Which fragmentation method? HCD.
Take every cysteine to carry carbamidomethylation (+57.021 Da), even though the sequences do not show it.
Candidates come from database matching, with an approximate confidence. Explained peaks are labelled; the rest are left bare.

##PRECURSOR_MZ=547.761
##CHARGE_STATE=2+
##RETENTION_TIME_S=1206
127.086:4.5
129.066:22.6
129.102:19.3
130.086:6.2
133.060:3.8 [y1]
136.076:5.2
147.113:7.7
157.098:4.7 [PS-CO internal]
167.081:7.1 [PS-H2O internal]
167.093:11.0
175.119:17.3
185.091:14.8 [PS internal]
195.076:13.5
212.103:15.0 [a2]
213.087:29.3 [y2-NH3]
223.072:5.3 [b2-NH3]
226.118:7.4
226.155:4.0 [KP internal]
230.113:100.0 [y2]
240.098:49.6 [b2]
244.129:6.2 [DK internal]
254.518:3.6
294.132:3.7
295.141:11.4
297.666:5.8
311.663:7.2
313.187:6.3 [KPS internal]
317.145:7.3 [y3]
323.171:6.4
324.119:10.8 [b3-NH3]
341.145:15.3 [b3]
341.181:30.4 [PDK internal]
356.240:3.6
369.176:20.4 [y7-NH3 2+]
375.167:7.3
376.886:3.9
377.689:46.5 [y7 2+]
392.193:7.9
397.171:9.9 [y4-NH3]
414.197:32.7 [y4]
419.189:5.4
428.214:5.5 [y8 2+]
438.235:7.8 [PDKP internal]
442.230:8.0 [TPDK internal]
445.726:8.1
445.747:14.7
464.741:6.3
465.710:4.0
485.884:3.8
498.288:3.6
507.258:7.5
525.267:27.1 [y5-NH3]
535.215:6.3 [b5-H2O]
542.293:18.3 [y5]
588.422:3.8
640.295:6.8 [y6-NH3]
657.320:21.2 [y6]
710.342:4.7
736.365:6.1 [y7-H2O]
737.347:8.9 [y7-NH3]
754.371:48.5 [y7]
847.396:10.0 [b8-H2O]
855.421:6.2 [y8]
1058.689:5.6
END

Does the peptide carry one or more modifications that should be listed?
Yes. Modification entry: cyclisation to pyroglutamate on the N-terminus.

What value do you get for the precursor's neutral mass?
Computed: 1093.507 Da. Method: (m/z − 1.00728) × 2.

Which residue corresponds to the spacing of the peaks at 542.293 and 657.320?
gap=115.027; residue=aspartate (D); residue mass=115.027

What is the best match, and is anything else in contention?
[-17.0265]-QQTPDKPSPN (very high, 99%)

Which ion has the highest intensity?
That peak, m/z 230.113, is y2: the last 2 residues (PN), charge 1+.

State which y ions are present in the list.
y1, y2, y3, y4, y5, y6, y7 and y8.

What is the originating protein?
Cadherin-13 (CDH13, P55290), residues 288 to 297.